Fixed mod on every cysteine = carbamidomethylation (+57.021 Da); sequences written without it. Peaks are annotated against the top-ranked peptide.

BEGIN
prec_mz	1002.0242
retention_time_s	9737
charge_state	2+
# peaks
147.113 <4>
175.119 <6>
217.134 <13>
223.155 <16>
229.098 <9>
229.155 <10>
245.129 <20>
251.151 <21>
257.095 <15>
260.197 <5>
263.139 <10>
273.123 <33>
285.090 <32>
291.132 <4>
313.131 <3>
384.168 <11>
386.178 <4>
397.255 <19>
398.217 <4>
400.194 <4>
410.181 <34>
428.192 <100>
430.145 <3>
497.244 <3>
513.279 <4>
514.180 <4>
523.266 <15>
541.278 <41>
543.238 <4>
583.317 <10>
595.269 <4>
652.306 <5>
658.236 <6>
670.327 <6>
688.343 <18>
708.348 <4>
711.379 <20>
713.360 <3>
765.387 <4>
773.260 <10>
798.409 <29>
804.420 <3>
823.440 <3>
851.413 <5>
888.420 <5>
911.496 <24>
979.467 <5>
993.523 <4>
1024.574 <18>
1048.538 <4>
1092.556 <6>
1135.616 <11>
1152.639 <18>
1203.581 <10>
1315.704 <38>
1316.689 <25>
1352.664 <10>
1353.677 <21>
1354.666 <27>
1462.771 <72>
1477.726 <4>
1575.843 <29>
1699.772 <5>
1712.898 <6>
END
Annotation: 147.11 = y1, 223.16 = internal HI-CO, 251.15 = internal HI, 260.20 = y2, 263.14 = a2, 273.12 = b2-H2O, 291.13 = b2, 397.26 = y3, 398.22 = internal FHI, 400.19 = a3, 410.18 = b3-H2O, 428.19 = b3, 513.28 = a4, 523.27 = b4-H2O, 541.28 = b4, 583.32 = y5, 670.33 = b5-H2O, 688.34 = b5, 711.38 = y7, 798.41 = y8, 851.41 = b6, 911.50 = y9, 979.47 = b7, 993.52 = parent-NH3 2+, 1024.57 = y10, 1092.56 = b8, 1135.62 = y11-NH3, 1152.64 = y11, 1315.70 = y12, 1462.77 = y13, 1477.73 = b13, 1575.84 = y14, 1712.90 = y15
Possible sequences: {"[+42.0106]-TFHIFYQLLSGAGEHLK": 0.90}
Molecular formula: C95H139N23O25
Bonds covered: 14 of 16
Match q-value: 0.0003
Protein match: Myosin-10 (Myh10, Q61879)
Taxon: Mus musculus
Measured neutral mass: 2002.034 Da
Residues whose order the peaks leave open: T1-F2, G11-A12

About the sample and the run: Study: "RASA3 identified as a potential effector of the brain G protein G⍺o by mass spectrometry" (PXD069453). The sample material stems from Mus musculus. Conditions of this sample: material: whole brain lysate immunoprecipitate; treatment: anti-Gαo IP, GTPγS; dose: 100 µM nucleotide; extract: gel plug in-gel tryptic digest. Digestion was done with trypsin. Acquisition instrument: Q Exactive Plus.